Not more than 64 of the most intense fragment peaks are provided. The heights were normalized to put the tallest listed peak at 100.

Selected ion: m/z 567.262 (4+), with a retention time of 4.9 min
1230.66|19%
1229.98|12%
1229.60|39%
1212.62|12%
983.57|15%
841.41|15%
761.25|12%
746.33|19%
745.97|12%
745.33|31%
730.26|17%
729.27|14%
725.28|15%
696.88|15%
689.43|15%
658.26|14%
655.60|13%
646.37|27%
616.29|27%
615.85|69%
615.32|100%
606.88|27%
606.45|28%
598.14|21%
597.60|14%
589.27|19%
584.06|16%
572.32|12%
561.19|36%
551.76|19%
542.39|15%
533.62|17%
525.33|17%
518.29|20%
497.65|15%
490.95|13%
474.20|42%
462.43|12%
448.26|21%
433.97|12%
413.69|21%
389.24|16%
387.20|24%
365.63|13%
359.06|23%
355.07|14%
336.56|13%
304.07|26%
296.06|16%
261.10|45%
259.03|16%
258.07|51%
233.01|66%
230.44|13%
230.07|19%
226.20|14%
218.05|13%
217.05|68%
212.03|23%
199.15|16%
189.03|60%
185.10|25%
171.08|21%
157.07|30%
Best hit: SESPC[Carbamidomethyl]ESPYPNEKDKEKNK
Certainty: 0.99
Alternatives: none
Monoisotopic mass: 2265.0219 Da
Backbone bonds with an ion: 12 of 18
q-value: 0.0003
Species: Homo sapiens
Observed mass: 2265.019 Da
Residues whose order the peaks leave open: S1-E2, P4-C5, E6-S7, P10-E12, N18-K19
Identified fragments: y2 at 261.10, y3 at 389.24, y4 at 518.29, y5 at 646.37, y6 at 761.25, y10 at 1229.60, y10++ at 615.32, y11++ at 696.88, y12++ at 745.33, b2 at 217.05, b3 at 304.07, b5 at 561.19, b12++ at 689.43, y10-NH3 at 1212.62, y10-H2O++ at 606.45, a2 at 189.03

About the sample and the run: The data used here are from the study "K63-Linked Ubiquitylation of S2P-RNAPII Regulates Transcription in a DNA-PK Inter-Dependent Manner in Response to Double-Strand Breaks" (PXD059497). The sample was prepared from Homo sapiens. Experimental condition: strain: U2OS; material: cell lysate immunoprecipitate; treatment: neocarzinostatin; time: 2 h; antibody: S2P-RNAPII; extract: immunoprecipitation, on-bead digestion. Digestion of the proteins employed trypsin. These are HCD spectra acquired on Orbitrap Fusion Lumos. Fragment tolerance: 0.5 m/z.